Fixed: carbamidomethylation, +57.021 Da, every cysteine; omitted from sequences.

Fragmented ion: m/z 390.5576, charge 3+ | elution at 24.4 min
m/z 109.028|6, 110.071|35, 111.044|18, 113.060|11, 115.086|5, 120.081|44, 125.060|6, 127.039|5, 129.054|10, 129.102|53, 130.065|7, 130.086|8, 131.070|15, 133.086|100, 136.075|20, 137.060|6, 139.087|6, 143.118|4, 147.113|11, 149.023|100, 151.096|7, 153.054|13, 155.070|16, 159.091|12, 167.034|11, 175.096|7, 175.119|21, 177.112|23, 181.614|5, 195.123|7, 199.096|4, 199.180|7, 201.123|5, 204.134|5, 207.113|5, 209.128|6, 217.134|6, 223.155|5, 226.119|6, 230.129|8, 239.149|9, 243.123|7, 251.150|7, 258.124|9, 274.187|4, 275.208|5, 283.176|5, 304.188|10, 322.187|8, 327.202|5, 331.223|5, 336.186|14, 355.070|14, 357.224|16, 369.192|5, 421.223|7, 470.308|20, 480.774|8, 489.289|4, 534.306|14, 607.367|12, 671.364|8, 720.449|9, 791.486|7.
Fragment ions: 175.12 = y1+ +R, 274.19 = y2+ +V, 421.22 = y3+ +M[+15.9949], 534.31 = y4+ +I, 671.36 = y5+ +H, 336.19 = y5++, 357.22 = y3-CH4SO+, 470.31 = y4-CH4SO+, 607.37 = y5-CH4SO+, 304.19 = y5-CH4SO++, 720.45 = y6-CH4SO+, 791.49 = y7-CH4SO+, 369.19 = b3-NH3+, 110.07 = Imm-H, 159.09 = Imm-W
Sequence: KWALHIM[+15.9949]VR 90%
Mods: oxidation on M7 | Molecular formula: C54H88N16O11S | Explained intensity: 23% | Protein match: GH01576p (msk, Q86NK4) | Neutral mass: 1168.651 Da | Residues the ladder does not order: K1-L4

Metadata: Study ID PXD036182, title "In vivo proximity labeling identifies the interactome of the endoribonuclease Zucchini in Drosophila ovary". The sample material stems from Drosophila melanogaster. The sample: material: ovary; genotype: transgenic Zucchini-TurboID; treatment: bait: Zucchini-TurboID; extract: streptavidin-enriched biotinylated peptides. Protein digestion was performed with trypsin. Instrument = Orbitrap Eclipse; fragmentation = HCD.